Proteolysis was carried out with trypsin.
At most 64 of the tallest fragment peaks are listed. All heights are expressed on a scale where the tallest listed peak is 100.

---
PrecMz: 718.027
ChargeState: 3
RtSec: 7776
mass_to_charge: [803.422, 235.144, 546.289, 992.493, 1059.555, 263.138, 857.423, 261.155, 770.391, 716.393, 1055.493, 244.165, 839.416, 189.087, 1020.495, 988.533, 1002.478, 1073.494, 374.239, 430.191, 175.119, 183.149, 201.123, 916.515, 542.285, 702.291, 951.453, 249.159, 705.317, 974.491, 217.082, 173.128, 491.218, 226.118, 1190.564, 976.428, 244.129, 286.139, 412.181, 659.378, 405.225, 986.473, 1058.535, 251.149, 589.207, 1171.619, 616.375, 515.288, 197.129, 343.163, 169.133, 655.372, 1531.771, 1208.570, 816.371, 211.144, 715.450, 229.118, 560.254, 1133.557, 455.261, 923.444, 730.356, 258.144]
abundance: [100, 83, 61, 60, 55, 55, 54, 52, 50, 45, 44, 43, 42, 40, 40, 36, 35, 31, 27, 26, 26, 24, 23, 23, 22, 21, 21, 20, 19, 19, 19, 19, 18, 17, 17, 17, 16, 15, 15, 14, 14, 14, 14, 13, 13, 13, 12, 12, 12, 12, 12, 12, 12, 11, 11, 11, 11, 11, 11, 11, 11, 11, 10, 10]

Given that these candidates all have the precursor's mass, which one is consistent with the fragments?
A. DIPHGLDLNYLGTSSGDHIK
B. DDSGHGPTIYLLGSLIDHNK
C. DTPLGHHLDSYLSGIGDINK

Option C: DTPLGHHLDSYLSGIGDINK.

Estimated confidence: near certain
Interpreted peaks:
* 261.155 = y2
* 374.239 = y3
* 546.289 = y5
* 659.378 = y6
* 716.393 = y7
* 803.422 = y8
* 916.515 = y9
* 1531.771 = y14
* 217.082 = b2
* 986.473 = b9
* 1073.494 = b10
* 244.129 = y2-NH3
* 1055.493 = b10-H2O
* 189.087 = a2
* 286.139 = a3
* 258.144 = int(LSG)
* 343.163 = int(DIN)
* 405.225 = int(PLGH)
* 542.285 = int(PLGHH)
* 655.372 = int(PLGHHL)